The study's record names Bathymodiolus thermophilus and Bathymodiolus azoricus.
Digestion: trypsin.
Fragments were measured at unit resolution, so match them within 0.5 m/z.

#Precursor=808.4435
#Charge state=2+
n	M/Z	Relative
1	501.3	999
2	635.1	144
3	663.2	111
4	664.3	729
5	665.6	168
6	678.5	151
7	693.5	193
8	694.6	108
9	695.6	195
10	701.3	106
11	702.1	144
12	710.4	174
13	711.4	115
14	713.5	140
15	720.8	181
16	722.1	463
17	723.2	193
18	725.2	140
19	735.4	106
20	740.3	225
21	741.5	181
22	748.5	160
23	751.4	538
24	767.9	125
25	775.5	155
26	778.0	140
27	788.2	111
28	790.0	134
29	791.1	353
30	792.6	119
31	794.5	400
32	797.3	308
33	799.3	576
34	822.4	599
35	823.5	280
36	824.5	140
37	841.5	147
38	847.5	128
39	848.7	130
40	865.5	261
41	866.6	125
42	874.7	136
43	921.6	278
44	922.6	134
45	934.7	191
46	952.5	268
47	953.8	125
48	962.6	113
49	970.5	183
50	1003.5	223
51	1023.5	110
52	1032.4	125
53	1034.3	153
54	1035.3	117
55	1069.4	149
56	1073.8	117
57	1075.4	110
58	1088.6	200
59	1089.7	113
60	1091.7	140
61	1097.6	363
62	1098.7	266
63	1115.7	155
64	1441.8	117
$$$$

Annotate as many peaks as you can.
501.3 -> y4 | 664.3 -> y5 | 751.4 -> y6 | 822.4 -> y7 | 921.6 -> y8 | 695.6 -> b6 | 794.5 -> b7 | 865.5 -> b8 | 1115.7 -> b10 | 1441.8 -> b13 | 678.5 -> b6-NH3 | 847.5 -> b8-H2O | 799.3 -> precursor-H2O++ | 823.5 -> y7 isotope | 866.6 -> b8 isotope | 922.6 -> y8 isotope

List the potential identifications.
{"VLQLQLVASYPNDR": "99%"}

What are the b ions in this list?
b6, b7, b8, b10 and b13.

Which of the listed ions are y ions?
y4, y5, y6, y7 and y8.

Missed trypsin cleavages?
Zero missed sites.